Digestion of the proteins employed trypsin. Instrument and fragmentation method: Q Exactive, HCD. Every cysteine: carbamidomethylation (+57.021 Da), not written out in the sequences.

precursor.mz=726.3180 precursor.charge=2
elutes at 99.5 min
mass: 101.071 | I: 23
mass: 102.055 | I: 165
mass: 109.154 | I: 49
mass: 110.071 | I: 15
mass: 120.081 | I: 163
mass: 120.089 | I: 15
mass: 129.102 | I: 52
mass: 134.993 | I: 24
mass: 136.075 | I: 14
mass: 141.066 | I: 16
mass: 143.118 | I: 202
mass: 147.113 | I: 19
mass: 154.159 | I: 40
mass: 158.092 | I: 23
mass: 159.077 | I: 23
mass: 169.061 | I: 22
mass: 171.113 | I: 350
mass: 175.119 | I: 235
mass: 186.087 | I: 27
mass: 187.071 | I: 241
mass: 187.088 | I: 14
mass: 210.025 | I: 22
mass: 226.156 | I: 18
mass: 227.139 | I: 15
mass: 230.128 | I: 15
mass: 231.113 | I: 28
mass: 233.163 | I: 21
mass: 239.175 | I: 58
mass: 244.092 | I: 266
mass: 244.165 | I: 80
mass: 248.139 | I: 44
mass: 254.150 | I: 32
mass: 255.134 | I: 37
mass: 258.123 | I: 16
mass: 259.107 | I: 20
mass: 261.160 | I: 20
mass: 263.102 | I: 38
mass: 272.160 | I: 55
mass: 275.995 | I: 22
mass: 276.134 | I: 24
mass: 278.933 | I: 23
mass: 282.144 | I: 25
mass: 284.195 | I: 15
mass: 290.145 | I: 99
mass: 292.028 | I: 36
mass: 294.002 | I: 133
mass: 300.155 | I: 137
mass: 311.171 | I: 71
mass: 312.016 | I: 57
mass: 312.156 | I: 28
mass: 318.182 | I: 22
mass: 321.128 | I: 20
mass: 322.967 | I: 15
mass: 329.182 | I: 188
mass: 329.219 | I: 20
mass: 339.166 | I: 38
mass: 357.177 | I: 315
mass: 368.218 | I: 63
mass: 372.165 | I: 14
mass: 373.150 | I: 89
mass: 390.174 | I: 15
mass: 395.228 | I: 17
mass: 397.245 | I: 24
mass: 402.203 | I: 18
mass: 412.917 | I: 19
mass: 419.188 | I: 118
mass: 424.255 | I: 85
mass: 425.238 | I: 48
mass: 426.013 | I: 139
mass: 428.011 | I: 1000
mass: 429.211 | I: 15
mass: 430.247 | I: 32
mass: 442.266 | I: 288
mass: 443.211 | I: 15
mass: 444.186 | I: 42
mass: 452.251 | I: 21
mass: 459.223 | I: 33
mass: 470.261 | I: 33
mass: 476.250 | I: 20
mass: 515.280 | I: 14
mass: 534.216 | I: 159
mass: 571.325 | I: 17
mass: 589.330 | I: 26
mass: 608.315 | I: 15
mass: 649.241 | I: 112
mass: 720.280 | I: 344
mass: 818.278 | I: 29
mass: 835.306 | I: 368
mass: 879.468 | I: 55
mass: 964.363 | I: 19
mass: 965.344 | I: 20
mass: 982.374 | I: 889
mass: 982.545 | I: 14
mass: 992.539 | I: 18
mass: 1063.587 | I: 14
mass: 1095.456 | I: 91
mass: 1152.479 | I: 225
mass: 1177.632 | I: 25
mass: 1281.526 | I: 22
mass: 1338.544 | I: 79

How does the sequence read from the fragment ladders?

At charge 2+, a precursor m/z of 726.3180 gives a neutral mass of 1450.621 Da.

From a start of water plus a proton (19.018), the y ions read from the C-terminal end:
y1 175.119: +156.101 = R
y2 290.145: +115.026 = D
y3 419.188: +129.043 = E
y4 534.216: +115.028 = D
y5 649.241: +115.025 = D
y6 720.280: +71.039 = A
y7 835.306: +115.026 = D
y8 982.374: +147.068 = F
y9 1095.456: +113.082 = L/I
y10 1152.479: +57.023 = G
y11 1281.526: +129.047 = E
y12 1338.544: +57.018 = G
Taking the last y ion from MH+ leaves 113.08 = L/I

The b series goes from the N-terminus, and its starting value is a proton (1.007):
b2 171.113: +170.106 = a gap that could be A + V, or G + L/I
b3 300.155: +129.042 = E
b4 357.177: +57.022 = G
b5 470.261: +113.084 = L/I

For the matched peptide, LGEGIFDADDEDR, the calculated mass is 1450.621 Da. The mass differences alone cannot distinguish L from I.

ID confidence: 0.99
Assignments: imm(E) at 102.055; imm(F) at 120.081; a2 at 143.118; y1-NH3 at 158.092; internal GE-CO at 159.077; internal GE-H2O at 169.061; b2 at 171.113; y1 at 175.119; internal GE at 187.071; internal IF-CO at 233.163; internal GEG at 244.092; internal IF at 261.160; internal FD at 263.102; a3 at 272.160; b3-H2O at 282.144; y2 at 290.145; b3 at 300.155; internal GIF at 318.182; a4 at 329.182; b4-H2O at 339.166; b4 at 357.177; y3 at 419.188; a5 at 442.266; b5-H2O at 452.251; b5 at 470.261; y4 at 534.216; y5 at 649.241; y6 at 720.280; y7-NH3 at 818.278; y7 at 835.306; y8-H2O at 964.363; y8-NH3 at 965.344; y8 at 982.374; y9 at 1095.456; y10 at 1152.479; y11 at 1281.526; y12 at 1338.544